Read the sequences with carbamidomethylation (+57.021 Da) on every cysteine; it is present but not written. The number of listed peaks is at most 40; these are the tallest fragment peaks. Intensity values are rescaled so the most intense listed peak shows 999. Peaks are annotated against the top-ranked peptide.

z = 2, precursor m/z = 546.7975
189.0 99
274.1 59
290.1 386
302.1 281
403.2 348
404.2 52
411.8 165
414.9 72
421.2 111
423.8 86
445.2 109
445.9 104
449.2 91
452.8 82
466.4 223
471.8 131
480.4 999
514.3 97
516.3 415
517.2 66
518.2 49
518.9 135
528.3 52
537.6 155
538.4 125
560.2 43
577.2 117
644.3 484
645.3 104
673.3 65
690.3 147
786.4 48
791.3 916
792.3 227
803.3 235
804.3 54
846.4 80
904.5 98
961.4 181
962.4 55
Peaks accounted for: b2 189.0 | a3 274.1 | y2 290.1 | b3 302.1 | y3 403.2 | y3 iso1 404.2 | a4 421.2 | b4 449.2 | y7 2+ 452.8 | b8 2+ 480.4 | y4 516.3 | y4 iso1 517.2 | p-H2O 2+ 537.6 | b5-NH3 560.2 | b5 577.2 | y5 644.3 | y5 iso1 645.3 | b6-NH3 673.3 | b6 690.3 | b7-NH3 786.4 | y6 791.3 | y6 iso1 792.3 | b7 803.3 | b7 iso1 804.3 | y7 904.5 | y8 961.4 | y8 iso1 962.4
What it could be:
- MGIFQLLRD	0.99
PTMs: none | Theoretical neutral mass: 1091.5798 Da | Bonds covered: 8 of 8 | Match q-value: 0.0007 | Neutral mass: 1091.580 Da

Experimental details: The sample: run type: standard; material: synthetic tryptic peptide pool. Note that the data were acquired on Orbitrap Fusion ETD with CID fragmentation. Fragment tolerance: 0.5 m/z. No biological sample was used; the peptides were synthesised.